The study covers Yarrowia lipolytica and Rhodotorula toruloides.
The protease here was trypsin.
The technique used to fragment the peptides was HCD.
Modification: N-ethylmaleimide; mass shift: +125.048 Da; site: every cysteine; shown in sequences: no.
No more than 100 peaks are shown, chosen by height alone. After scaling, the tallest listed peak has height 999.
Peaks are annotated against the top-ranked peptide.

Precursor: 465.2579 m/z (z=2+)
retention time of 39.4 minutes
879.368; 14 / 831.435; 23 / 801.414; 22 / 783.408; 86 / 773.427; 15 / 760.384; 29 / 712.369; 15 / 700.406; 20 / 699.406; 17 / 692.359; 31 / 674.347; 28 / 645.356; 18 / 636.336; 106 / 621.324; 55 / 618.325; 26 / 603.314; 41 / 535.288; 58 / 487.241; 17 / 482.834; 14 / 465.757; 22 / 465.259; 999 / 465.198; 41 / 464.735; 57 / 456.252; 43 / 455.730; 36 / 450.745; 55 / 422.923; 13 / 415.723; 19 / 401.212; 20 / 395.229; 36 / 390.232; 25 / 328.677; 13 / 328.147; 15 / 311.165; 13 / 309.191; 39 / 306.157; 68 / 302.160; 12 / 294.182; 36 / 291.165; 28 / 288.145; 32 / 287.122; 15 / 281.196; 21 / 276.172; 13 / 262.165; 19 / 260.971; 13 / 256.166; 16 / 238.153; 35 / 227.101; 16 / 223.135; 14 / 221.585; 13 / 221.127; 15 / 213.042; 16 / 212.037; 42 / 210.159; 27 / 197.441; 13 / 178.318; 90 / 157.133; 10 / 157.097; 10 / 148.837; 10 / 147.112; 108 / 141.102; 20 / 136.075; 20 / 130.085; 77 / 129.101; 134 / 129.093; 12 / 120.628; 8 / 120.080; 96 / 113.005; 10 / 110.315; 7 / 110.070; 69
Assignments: none
ID: no peptide assigned